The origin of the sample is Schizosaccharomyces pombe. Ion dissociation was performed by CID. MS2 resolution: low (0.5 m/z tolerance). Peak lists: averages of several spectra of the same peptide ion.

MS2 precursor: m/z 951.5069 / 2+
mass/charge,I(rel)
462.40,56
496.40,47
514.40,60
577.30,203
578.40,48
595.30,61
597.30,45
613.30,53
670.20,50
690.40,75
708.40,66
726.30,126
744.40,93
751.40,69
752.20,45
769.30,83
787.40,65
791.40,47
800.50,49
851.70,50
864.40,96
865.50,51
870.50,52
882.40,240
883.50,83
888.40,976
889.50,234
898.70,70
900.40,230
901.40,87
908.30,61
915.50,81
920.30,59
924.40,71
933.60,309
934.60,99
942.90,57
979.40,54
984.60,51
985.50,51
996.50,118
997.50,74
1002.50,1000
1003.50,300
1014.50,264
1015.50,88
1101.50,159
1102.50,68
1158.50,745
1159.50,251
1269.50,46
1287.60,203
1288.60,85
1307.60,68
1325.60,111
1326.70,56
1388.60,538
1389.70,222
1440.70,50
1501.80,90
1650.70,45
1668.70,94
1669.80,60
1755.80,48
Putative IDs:
  ISSLITEGVNPTLDEVSK 99%
Chemical formula: C82H140N20O31
Monoisotopic mass: 1900.9993 Da
Backbone bonds with an ion: 13 of 17
Source protein: Transcription elongation factor spt5 (spt5, O13936)
Residues: 431-448
Organism: Schizosaccharomyces pombe
Fragment assignments:
| m/z | ion |
|---|---|
| 577.30 | y5+ |
| 690.40 | y6+ |
| 791.40 | y7+ |
| 888.40 | y8+ |
| 1002.50 | y9+ |
| 1101.50 | y10+ |
| 1158.50 | y11+ |
| 1287.60 | y12+ |
| 1388.60 | y13+ |
| 1501.80 | y14+ |
| 751.40 | y14++ |
| 514.40 | b5+ |
| 744.40 | b7+ |
| 900.40 | b9+ |
| 1014.50 | b10+ |
| 1325.60 | b13+ |
| 1440.70 | b14+ |
| 1668.70 | b16+ |
| 1755.80 | b17+ |
| 870.50 | y8-H2O+ |
| 1269.50 | y12-H2O+ |
| 496.40 | b5-H2O+ |
| 597.30 | b6-H2O+ |
| 726.30 | b7-H2O+ |
| 882.40 | b9-H2O+ |
| 996.50 | b10-H2O+ |
| 1307.60 | b13-H2O+ |
| 1650.70 | b16-H2O+ |
| 578.40 | y5+ M+1 |
| 883.50 | b9-H2O+ M+1 |
| 889.50 | y8+ M+1 |
| 901.40 | b9+ M+1 |
| 1003.50 | y9+ M+1 |
| 1015.50 | b10+ M+1 |
| 1102.50 | y10+ M+1 |
| 1159.50 | y11+ M+1 |
| 1288.60 | y12+ M+1 |
| 1326.70 | b13+ M+1 |
| 1389.70 | y13+ M+1 |
| 1669.80 | b16+ M+1 |